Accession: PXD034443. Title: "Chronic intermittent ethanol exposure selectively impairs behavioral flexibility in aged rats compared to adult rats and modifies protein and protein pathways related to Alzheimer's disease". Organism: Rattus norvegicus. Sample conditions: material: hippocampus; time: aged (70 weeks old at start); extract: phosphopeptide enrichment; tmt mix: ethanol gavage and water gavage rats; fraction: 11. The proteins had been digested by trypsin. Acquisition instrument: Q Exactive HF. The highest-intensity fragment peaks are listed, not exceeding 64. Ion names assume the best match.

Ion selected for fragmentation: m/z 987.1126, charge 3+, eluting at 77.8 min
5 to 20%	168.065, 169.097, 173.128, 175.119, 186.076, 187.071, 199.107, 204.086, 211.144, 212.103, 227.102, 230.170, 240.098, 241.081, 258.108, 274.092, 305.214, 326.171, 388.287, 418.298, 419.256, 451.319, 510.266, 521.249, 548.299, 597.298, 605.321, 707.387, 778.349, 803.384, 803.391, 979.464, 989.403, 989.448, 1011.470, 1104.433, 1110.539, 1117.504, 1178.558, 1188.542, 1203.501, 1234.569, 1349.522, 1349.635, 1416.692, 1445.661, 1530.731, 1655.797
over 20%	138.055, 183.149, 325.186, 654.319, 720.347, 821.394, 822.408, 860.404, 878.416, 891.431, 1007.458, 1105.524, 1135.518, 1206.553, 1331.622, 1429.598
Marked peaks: y1 at 175.119 | y4 at 510.266 | y5 at 597.298 | y6 at 654.319 | y8 at 822.408 | y9 at 989.403 | y10 at 1104.433 | y11 at 1203.501 | y13 at 1429.598 | b2 at 419.256 | b3 at 548.299 | b4 at 605.321 | b5 at 720.347 | b6 at 821.394 | b7 at 878.416 | b8 at 1007.458 | b9 at 1135.518 | b10 at 1206.553 | b12 at 1416.692 | b13 at 1530.731 | y9-H3PO4 at 891.431 | y11-H3PO4 at 1105.524 | y12-H3PO4 at 1234.569 | y13-H3PO4 at 1331.622 | y14-H3PO4 at 1445.661 | y16-H3PO4 at 1655.797 | b6-H2O at 803.384 | b7-H2O at 860.404 | b8-H2O at 989.448 | b9-H2O at 1117.504 | b10-H2O at 1188.542 | a8 at 979.464 | a10 at 1178.558 | internal AP at 169.097 | internal PL-CO at 183.149 | internal GE at 187.071 | internal PE-CO at 199.107 | internal PL at 211.144 | internal NP at 212.103 | internal PE at 227.102 | internal EQ-H2O at 240.098 | internal EQ at 258.108 | internal PLN at 325.186 | internal PEV at 326.171 | cleaved tag at 305.214
Top candidate: (tmtpro)-GGEGDTGEQAPLNPEVDS(ph)PAGSATYR
Assignment confidence: almost certain
Not ruled out: none in contention
Bonds covered: 19 of 25
Protein match: Protein orai-3 (Orai3, Q6AXR8)
Neutral mass: 2958.316 Da
Stretches of unproven order: G1-G2, P11-L12, P14-E15, P19-A20, A23-Y25